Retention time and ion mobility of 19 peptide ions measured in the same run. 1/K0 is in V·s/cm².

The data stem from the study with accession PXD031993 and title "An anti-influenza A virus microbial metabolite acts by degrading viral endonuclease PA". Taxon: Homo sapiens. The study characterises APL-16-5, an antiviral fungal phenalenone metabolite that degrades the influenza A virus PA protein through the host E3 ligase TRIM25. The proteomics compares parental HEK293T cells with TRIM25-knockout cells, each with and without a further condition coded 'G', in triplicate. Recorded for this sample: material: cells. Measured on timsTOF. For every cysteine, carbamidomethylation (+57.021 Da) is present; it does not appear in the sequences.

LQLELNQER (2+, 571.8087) RT 33.8 min; 1/K0 = 0.895
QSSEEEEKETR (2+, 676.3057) RT 5.7 min; 1/K0 = 0.954
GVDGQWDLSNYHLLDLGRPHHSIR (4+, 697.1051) RT 54.8 min; 1/K0 = 0.935
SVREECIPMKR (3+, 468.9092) RT 10.8 min; 1/K0 = 0.778
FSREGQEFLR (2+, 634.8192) RT 54.1 min; 1/K0 = 0.955
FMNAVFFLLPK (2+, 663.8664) RT 86.9 min; 1/K0 = 0.960
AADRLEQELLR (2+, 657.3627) RT 35.6 min; 1/K0 = 1.004
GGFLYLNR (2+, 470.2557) RT 44.4 min; 1/K0 = 0.827
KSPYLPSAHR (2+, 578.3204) RT 8.8 min; 1/K0 = 0.918
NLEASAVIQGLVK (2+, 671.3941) RT 63.8 min; 1/K0 = 1.042
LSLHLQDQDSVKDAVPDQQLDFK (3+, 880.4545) RT 51.7 min; 1/K0 = 0.980
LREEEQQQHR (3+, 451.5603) RT 5.8 min; 1/K0 = 0.759
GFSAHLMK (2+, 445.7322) RT 19.4 min; 1/K0 = 0.835
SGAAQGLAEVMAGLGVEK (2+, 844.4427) RT 75.2 min; 1/K0 = 1.093
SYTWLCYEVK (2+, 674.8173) RT 55.6 min; 1/K0 = 0.977
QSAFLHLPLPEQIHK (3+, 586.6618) RT 53.1 min; 1/K0 = 0.868
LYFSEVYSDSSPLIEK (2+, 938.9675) RT 65.5 min; 1/K0 = 1.159
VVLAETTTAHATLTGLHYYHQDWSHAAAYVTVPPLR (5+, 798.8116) RT 64.2 min; 1/K0 = 1.068
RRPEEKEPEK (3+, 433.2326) RT 2.8 min; 1/K0 = 0.782